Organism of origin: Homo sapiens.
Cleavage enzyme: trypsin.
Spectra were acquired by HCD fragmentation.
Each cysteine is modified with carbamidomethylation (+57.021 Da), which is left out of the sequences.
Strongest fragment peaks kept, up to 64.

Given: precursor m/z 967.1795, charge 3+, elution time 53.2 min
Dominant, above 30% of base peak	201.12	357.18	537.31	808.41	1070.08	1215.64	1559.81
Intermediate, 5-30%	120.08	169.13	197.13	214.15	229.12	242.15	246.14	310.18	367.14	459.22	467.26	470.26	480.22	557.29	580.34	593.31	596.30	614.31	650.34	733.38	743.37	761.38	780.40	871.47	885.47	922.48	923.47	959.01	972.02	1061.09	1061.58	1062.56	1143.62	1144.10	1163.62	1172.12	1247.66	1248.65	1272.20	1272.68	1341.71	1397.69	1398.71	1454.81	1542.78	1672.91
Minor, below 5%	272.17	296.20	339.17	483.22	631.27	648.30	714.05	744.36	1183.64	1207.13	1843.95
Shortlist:
#1 DLQLSGFPVVGNLPSQPVKN(+0.98)GTGPSVYK [very strong]
Formula: C131H207N33O41 | Calculated mass: 2898.5127 Da | Mass error: +1.4 ppm | Bonds covered: 15 of 27 | From protein: Vasculin (GPBP1, Q86WP2) | Location: 182-209 | Organism: Homo sapiens | Neutral mass: 2898.517 Da
Annotated peaks:
mz,ion
310.18,y2
650.34,y6
808.41,y8
923.47,y9
1247.66,y12
1559.81,y15
780.40,y15^2
1672.91,y16
1843.95,y18
922.48,y18^2
972.02,y19^2
1070.08,y21^2
1143.62,y22^2
1172.12,y23^2
1215.64,y24^2
229.12,b2
357.18,b3
470.26,b4
557.29,b5
614.31,b6
761.38,b7
733.38,y7-H2O
1542.78,y15-NH3
885.47,y17-NH3^2
1061.09,y21-H2O^2
1061.58,y21-NH3^2
1163.62,y23-NH3^2
1207.13,y24-NH3^2
339.17,b3-H2O
596.30,b6-H2O
743.37,b7-H2O
744.36,b7-NH3
201.12,a2
169.13,PV-CO internal
197.13,PV internal
214.15,LQ-CO internal
242.15,LQ internal
296.20,PVV internal
467.26,PVVGN internal
580.34,PVVGNL internal
120.08,imm F